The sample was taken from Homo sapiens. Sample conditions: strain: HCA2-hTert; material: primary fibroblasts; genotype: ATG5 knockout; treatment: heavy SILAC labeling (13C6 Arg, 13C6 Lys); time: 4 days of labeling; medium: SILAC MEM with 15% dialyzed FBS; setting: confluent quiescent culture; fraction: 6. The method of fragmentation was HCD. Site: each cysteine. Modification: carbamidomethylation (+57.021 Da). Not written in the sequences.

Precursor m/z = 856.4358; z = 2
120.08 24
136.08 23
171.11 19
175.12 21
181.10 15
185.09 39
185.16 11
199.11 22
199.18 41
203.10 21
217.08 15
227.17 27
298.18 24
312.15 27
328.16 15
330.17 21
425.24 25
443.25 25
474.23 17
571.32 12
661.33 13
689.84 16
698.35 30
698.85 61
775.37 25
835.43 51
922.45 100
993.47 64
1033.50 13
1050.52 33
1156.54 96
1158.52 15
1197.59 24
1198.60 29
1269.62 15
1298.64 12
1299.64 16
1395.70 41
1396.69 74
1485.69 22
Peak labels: {"y1 +R": 175.12, "y6": 661.33, "y7 +N": 775.37, "y8 +F": 922.45, "y9 +A": 993.47, "y10 +Y": 1156.54, "y11 +L": 1269.62, "y13 +DT": 1485.69, "b2 +LI": 227.17, "b4 +DT": 443.25, "b4-H2O": 425.24, "a2": 199.18, "int DT": 217.08, "int IDT-H2O": 312.15, "int IDT": 330.17, "immonium F": 120.08, "immonium Y": 136.08}
Assignment: LIDTLYAFNSGNVER [0.99]
Elemental formula: C76H118N20O25
Matched intensity: 49%
Cleavages seen: 8 of 14
Species: Homo sapiens